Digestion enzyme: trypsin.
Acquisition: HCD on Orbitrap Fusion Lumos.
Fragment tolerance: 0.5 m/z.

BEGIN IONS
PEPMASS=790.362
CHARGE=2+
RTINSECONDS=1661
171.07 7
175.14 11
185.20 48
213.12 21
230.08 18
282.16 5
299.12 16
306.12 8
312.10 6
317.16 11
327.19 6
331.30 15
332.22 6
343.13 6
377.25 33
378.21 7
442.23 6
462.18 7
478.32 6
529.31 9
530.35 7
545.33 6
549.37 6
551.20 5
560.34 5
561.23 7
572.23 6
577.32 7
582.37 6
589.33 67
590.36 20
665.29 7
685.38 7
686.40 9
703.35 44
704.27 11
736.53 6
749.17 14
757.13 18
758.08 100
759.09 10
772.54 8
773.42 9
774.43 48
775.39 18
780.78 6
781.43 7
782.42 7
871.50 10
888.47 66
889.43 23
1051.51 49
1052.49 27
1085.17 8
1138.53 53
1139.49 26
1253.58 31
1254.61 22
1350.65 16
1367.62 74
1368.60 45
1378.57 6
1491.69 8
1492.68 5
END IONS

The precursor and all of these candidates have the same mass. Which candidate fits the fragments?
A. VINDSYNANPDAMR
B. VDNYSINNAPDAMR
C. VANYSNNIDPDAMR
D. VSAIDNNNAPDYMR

It is A, VINDSYNANPDAMR. Totals of matched b and y ions: 15 for A, 6 for B, 6 for C and 2 for D.

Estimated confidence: 99%
Annotated peaks:
175.14,y1
306.12,y2
377.25,y3
589.33,y5
703.35,y6
774.43,y7
888.47,y8
1051.51,y9
1138.53,y10
1253.58,y11
1367.62,y12
213.12,b2
327.19,b3
442.23,b4
529.31,b5
572.23,y5-NH3
685.38,y6-H2O
686.40,y6-NH3
871.50,y8-NH3
1350.65,y12-NH3
185.20,a2
299.12,a3
781.43,parent-H2O^2
378.21,y3+i
590.36,y5+i
704.27,y6+i
775.39,y7+i
889.43,y8+i
1052.49,y9+i
1139.49,y10+i
1254.61,y11+i
1368.60,y12+i